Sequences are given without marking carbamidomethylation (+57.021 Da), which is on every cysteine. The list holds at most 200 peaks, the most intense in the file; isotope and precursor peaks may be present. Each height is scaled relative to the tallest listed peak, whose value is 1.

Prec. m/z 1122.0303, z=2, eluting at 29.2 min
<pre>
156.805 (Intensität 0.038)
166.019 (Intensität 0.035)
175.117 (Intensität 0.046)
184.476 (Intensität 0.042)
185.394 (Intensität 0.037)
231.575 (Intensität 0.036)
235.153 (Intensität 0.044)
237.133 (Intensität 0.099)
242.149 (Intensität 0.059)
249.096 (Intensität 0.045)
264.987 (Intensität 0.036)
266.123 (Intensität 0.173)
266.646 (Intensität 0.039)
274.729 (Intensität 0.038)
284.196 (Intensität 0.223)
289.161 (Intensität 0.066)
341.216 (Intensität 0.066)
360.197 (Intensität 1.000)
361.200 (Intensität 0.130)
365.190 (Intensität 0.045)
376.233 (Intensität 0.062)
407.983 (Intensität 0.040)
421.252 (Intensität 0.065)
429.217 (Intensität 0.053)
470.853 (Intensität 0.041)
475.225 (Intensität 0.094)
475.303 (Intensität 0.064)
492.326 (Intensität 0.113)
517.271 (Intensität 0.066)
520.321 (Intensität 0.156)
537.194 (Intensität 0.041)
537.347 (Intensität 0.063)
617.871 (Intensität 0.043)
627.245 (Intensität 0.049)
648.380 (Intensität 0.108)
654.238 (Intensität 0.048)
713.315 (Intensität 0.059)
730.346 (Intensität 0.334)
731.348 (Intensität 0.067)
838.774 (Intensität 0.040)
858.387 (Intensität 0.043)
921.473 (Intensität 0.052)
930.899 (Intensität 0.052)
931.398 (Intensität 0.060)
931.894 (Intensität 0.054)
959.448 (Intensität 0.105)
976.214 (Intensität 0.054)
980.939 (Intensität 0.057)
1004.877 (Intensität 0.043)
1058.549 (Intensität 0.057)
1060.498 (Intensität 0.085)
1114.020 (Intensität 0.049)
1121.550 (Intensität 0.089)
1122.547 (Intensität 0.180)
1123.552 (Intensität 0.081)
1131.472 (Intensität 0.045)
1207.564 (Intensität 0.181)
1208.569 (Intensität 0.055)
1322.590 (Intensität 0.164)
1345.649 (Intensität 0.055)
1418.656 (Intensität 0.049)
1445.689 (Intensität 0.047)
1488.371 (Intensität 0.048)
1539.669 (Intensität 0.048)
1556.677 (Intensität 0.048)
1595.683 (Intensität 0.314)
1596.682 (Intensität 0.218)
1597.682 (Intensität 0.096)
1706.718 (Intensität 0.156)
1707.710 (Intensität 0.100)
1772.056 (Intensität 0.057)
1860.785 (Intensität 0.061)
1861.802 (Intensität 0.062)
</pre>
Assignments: 175.117 = y1 +R, 289.161 = y3 +GG, 360.197 = y4 +A, 475.225 = y5 +N[+0.9840], 730.346 = y8 +PTG, 959.448 = y10 +TQ, 1060.498 = y11 +T, 1207.564 = y12 +F, 1322.590 = y13 +D, 1595.683 = y16 +GTD, 1860.785 = y18 +HQ, 930.899 = y18^2+, 284.196 = b3 +GLI, 520.321 = b5 +VH, 648.380 = b6 +Q, 921.473 = b9 +GTD, 713.315 = y8-NH3, 1706.718 = y17-NH3, 492.326 = a5, 237.133 = internal VH, 266.123 = internal HQ, 365.190 = internal VHQ, 361.200 = y4 isotope, 731.348 = y8 isotope, 931.398 = y18^2+ isotope, 931.894 = y18^2+ 2nd isotope, 1208.569 = y12 isotope, 1596.682 = y16 isotope, 1597.682 = y16 2nd isotope, 1707.710 = y17-NH3 isotope, 1861.802 = y18 isotope
Match: GLIVHQGTDDFTTQPTGN[+0.9840]AGGR
Probability correct: 0.99
Formula: C94H147N29O35; Calculated monoisotopic mass: 2242.0614 Da; Precursor mass error: -6.9 ppm; Matched intensity: 67%; Protein match: Superoxide dismutase [Cu-Zn] (Fjoh_4761, A5FAL1); Location: 150-171; Taxon: Flavobacterium johnsoniae; Precursor neutral mass: 2242.046 Da

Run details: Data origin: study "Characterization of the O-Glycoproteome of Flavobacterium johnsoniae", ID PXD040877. Organism of origin: Flavobacterium johnsoniae UW101. Recorded for this sample: strain: UW101; material: soluble fraction; extract: SDS-PAGE gel bands, trypsin digest. Protein cleavage by trypsin. Source instrument: Orbitrap Fusion Lumos.